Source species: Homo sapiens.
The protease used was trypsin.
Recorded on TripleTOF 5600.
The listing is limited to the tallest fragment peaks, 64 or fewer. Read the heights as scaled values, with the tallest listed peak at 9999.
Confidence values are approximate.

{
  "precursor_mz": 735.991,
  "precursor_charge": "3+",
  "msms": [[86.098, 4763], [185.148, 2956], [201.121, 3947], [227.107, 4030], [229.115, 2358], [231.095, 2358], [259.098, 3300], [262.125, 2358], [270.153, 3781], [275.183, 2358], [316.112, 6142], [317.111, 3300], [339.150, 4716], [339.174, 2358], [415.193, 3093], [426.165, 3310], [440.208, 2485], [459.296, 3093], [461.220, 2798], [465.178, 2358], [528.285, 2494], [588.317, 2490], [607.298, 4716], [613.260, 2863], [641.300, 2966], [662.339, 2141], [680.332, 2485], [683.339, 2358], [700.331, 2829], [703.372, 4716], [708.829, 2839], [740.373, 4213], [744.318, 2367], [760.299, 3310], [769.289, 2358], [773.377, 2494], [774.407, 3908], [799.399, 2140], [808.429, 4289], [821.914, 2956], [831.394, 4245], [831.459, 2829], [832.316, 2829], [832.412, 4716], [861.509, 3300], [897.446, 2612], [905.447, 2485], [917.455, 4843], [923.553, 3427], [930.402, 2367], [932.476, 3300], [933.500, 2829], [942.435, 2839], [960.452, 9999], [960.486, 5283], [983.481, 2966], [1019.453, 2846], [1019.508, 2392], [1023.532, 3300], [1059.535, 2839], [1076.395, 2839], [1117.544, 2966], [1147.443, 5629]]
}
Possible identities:
* SNDSEEGLEDAVEGADEALQK, 90%
Modifications: none; Calculated mass: 2204.9557 Da; Bond coverage: 8 of 20; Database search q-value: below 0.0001; From protein: T-complex protein 11-like protein 1 (TCP11L1, Q9NUJ3); Taxon: Homo sapiens; Observed mass: 2204.951 Da; Order not shown by the fragments: S1-D3, S4-L8, E9-D10, E13-G14, D16-E17, A18-K21
Peak assignments:
y9	960.452
b11	1147.443
immonium L/I	86.098
y6	703.372
y7	774.407
b3	317.111
y4	459.296
y9-H2O	942.435
y10	1059.535
b10	1076.395
b8	832.316